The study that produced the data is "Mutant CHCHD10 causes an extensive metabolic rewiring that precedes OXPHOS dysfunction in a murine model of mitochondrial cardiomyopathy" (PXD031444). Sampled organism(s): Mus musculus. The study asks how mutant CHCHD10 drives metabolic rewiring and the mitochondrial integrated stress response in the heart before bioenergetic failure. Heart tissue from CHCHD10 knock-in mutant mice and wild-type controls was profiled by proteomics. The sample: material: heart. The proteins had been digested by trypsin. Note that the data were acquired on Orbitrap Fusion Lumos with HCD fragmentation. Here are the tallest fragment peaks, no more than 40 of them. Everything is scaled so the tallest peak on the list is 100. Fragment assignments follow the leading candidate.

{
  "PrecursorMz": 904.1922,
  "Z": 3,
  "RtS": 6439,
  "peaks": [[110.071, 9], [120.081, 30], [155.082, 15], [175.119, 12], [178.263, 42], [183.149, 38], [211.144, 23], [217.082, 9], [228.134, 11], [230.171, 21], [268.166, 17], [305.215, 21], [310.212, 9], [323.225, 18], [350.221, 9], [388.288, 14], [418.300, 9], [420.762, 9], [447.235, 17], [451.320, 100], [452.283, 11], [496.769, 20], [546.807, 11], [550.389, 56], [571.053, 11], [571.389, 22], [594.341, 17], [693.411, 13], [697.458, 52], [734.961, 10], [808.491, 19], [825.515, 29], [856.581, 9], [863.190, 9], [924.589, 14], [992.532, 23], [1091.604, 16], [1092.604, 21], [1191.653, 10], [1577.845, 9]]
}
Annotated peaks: y1 (451.320), y2 (550.389), y3 (697.458), y4 (825.515), y5 (924.589), b5 (594.341), b6 (693.411), b9 (992.532), b9^2 (496.769), b10 (1091.604), y4-17 (808.491), int(GP) (155.082), int(PI-28) (183.149), int(PI) (211.144), int(SE) (217.082), int(QV) (228.134), int(LGP) (268.166), int(PIV) (310.212), int(IHV) (350.221), immonium H (110.071), immonium F (120.081), tag ion (305.215), b10 iso1 (1092.604)
Proposed peptide: VPFIHVGNQVVSELGPIVQFVK[TMTpro]
ID confidence: fairly high, 90%
Next best: none in contention
Modifications: a TMTpro tag on K22; Elemental formula: C122[13C]7H205N29[15N]2O32; Theoretical neutral mass: 2709.5542 Da; Share of listed intensity explained: 70%; Bond coverage: 9 of 21; Source protein: Metaxin-2 (Mtx2, O88441); Location: 72-93; Order taken from the database: V1-H5, G7-Q9, V11-I17